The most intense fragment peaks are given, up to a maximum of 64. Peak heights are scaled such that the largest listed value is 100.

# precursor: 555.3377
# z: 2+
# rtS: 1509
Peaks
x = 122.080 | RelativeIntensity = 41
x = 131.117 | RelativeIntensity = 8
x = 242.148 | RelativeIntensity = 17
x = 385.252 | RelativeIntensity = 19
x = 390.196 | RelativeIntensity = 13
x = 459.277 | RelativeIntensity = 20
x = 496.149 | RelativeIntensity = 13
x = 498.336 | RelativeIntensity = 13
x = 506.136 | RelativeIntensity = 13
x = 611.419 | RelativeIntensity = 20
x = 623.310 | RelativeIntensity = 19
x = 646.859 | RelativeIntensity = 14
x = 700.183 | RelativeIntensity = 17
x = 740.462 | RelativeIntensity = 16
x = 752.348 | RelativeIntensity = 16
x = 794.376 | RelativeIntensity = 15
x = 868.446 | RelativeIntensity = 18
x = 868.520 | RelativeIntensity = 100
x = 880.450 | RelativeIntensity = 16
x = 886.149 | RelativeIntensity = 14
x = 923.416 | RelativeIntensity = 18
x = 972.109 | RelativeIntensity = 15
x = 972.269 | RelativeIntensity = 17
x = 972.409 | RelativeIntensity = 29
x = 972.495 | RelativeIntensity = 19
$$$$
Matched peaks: 385.25 y3 +IPR, 498.34 y4 +I, 611.42 y5 +I, 740.46 y6 +E, 868.52 y7 +Q, 242.15 b2 +IQ
Interpretation: IQQEIIIPR, 99%
Modified residues: none
Formula: C50H88N14O14
Theoretical neutral mass: 1108.6604 Da
Matched intensity: 36%
Source protein: Uncharacterized protein (SS50377_14964, V6LK71)
Location: 398-406
Neutral mass: 1108.661 Da
Order not fixed by the main ion series: I1-Q2, I7-R9

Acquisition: The sample under study is from Spironucleus salmonicida. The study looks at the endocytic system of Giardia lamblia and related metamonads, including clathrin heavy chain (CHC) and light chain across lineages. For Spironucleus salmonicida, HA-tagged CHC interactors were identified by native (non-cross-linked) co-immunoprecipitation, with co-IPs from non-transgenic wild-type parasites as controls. Sample conditions: extract: native anti-HA co-immunoprecipitation eluate. The protein sample was treated with trypsin for digestion. Tandem mass spectra were obtained on Orbitrap Fusion Lumos.